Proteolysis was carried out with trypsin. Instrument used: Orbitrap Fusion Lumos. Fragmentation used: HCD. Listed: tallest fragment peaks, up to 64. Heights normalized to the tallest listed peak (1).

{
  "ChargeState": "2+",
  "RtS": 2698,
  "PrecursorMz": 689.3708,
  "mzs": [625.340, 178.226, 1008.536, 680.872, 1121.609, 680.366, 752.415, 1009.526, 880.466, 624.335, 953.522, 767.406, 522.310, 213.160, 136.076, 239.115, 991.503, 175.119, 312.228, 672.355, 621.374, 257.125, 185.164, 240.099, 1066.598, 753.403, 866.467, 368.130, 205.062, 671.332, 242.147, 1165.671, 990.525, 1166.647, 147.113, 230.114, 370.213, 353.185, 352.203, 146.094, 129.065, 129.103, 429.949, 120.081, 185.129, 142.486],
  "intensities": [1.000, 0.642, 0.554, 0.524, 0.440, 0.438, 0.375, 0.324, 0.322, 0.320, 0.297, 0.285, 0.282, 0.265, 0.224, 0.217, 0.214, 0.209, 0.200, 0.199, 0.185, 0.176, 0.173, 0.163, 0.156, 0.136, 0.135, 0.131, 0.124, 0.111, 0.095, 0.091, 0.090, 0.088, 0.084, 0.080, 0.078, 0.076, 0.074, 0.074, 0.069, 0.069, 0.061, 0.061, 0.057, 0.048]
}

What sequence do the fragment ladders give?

Charge 2+ and m/z 689.3708 put the neutral mass of the precursor at 1376.727 Da.

y ladder as read from the C-terminus, with water plus a proton (19.018) as the base:
y1 175.119: +156.101 = R
y? 522.310: +347.191 = an unassigned stretch
y? 621.374: +99.064 = V
y? 752.415: +131.041 = M
y? 880.466: +128.051 = Q
y? 1008.536: +128.070 = Q
y? 1121.609: +113.073 = L/I
From the end of the y ladder to the whole peptide (MH+): 256.13 = a gap consistent with Q + Q

b series, N-terminal residue first, counted from a proton (1.007):
b2 257.125: +256.118 = a gap consistent with Q + Q
b3 370.213: +113.088 = L/I

Putting the steps together: [256.118]LQQMV[347.191]R. This is not a full sequence. L is written for L/I.

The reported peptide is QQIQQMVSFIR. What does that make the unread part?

QQ weighs 256.117, for the gap of 256.118.
SFI weighs 347.185, for the gap of 347.191.
Whole peptide: calculated 1376.723 Da, measured 1376.727.

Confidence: firm
Labelled peaks:
- 120.081: F immonium
- 175.119: y1
- 239.115: b2-H2O
- 240.099: b2-NH3
- 257.125: b2
- 352.203: b3-H2O
- 353.185: b3-NH3
- 370.213: b3
- 522.310: y4
- 621.374: y5
- 625.340: y10++
- 680.366: precursor-H2O++
- 680.872: precursor-H2O++ 13C
- 752.415: y6
- 880.466: y7
- 990.525: y8-H2O
- 991.503: y8-NH3
- 1008.536: y8
- 1121.609: y9